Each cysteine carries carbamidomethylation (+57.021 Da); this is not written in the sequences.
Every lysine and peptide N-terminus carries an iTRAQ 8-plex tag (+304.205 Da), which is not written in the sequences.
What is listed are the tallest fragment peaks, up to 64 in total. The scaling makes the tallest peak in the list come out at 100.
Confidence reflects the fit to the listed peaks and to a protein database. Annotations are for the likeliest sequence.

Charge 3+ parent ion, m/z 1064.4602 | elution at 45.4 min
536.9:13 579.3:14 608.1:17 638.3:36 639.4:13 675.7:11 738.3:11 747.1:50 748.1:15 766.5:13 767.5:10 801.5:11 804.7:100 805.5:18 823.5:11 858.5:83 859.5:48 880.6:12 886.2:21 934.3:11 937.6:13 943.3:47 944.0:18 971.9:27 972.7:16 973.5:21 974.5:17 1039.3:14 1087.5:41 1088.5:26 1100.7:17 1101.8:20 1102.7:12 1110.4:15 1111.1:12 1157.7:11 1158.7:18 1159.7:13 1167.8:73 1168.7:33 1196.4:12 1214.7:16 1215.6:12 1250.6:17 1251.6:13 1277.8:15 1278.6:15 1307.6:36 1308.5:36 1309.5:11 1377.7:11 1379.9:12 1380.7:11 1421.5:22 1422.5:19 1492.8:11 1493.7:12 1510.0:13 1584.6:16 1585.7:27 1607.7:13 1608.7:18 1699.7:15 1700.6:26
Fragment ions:
579.3 b9^2
608.1 b10^2
638.3 y6
639.4 y6 M+1
747.1 b12^2
766.5 b4
801.5 y7
804.7 b13^2
823.5 b5
858.5 y8
859.5 y8 M+1
880.6 b6
886.2 b14^2
937.6 b7
943.3 b15^2
971.9 b16^2
973.5 y9
1087.5 y10
1088.5 y10 M+1
1100.7 b8
1110.4 b18^2
1157.7 b9
1158.7 b19-H2O^2
1167.8 b19^2
1196.4 b20^2
1214.7 b10
1215.6 b10 M+1
1250.6 y11
1251.6 y11 M+1
1277.8 b21^2
1307.6 y12
1308.5 y12 M+1
1377.7 b11
1379.9 b23^2
1421.5 y13
1422.5 y13 M+1
1492.8 b12
1493.7 b12 M+1
1584.6 y14
1607.7 b13
1699.7 y15
Peptide call: R[Methyl]GAYGGGYGGYDDYNGYNDGYGFGSDR
Probability correct: 0.80
Neutral mass: 3190.359 Da

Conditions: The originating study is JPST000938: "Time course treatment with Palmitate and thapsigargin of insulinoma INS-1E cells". The biological source of the sample is Rattus rattus. Conditions of this sample: material: INS-1E insulinoma cells; strain: INS-1E. Digestion enzyme: trypsin. Spectra were acquired by CID fragmentation; the instrument was LTQ Orbitrap Velos. Fragments were measured at unit resolution, so match them within 0.5 m/z.